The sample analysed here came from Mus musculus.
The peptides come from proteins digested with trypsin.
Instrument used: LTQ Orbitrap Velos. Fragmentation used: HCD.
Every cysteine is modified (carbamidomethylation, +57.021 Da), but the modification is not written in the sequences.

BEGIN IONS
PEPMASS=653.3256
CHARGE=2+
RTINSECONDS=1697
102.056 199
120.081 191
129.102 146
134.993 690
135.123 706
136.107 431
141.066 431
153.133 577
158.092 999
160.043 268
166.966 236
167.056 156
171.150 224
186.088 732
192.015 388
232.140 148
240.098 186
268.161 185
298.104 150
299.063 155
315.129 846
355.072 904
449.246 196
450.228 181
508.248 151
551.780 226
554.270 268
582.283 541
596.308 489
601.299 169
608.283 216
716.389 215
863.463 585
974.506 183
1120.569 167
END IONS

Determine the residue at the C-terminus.
That is lysine (K).

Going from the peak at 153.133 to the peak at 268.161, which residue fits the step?
Here the gap is 115.028, a match for aspartate (D) with its residue mass of 115.027.

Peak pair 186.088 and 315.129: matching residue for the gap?
The spacing of 129.041 matches glutamate (E), whose residue mass is 129.043.

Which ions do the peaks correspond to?
153.133 [y1], 268.161 [y2], 582.283 [y5], 863.463 [y7], 1120.569 [y9], 596.308 [y10²⁺], 186.088 [b2], 315.129 [b3], 135.123 [y1-H2O], 136.107 [y1-NH3], 449.246 [y4-H2O], 450.228 [y4-NH3], 974.506 [y8-NH3], 551.780 [y9-H2O²⁺], 298.104 [b3-NH3], 158.092 [a2], 102.056 [E immonium], 120.081 [F immonium]

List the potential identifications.
* NAEQFK[+6.0201]DQADK[+6.0201] | 0.99

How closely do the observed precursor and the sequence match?
Theoretical m/z 653.3273; mass error -2.5 ppm.

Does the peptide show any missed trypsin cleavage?
No, none.

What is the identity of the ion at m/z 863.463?
What appears at m/z 863.463 is y7, namely the last 7 residues (FKDQADK), charge 1+.

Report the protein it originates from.
Myosin-9 (Myh9, Q8VDD5), residues 1857 to 1867.